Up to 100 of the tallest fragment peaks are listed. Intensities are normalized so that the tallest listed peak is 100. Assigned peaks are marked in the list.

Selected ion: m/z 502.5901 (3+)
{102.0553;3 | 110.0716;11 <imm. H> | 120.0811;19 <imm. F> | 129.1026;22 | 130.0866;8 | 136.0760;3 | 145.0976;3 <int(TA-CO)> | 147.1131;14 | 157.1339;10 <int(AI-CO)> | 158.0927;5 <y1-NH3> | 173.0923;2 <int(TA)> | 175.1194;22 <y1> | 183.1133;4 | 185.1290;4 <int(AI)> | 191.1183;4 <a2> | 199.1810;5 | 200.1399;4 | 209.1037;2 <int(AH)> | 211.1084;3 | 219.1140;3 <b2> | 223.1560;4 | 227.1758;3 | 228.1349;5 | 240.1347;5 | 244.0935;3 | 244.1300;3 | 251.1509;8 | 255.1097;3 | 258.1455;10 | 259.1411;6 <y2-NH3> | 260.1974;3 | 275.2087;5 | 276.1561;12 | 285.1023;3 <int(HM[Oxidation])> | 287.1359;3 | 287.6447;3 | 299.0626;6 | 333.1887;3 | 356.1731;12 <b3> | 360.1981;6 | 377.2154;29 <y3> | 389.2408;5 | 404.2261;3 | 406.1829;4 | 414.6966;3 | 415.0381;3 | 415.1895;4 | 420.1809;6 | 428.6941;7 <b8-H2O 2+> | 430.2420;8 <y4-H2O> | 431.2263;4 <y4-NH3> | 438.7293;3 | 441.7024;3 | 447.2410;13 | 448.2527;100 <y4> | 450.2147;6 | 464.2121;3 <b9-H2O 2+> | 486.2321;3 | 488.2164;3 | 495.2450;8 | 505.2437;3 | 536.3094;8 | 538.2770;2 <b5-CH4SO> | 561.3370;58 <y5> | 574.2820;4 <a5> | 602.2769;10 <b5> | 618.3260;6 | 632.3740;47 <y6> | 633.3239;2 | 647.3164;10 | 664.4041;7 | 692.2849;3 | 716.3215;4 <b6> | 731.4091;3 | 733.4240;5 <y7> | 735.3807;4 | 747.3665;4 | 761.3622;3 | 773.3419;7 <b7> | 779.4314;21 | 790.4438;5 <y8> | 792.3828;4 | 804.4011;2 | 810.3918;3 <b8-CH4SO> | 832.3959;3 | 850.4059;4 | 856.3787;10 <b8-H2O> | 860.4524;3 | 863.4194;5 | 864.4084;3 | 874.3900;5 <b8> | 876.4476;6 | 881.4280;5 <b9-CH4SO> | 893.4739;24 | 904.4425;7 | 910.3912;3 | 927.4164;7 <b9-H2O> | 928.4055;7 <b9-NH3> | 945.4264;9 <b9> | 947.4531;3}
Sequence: FAHM[Oxidation]VNGTAIATTR, 0.99
Modifications: oxidation on M4 | Chemical formula: C64H104N20O20S | Calculated mass: 1504.7456 Da | Mass error: +1.9 ppm | Precursor neutral mass: 1504.748 Da | Order not shown by the fragments: F1-A2, M4-V5

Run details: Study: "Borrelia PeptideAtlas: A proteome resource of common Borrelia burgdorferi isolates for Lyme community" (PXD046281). Species: Borreliella burgdorferi. Experimental condition: run type: fraction series; strain: B31-5A4; extract: total proteome, high pH reversed-phase fractionation; fraction: fraction 12.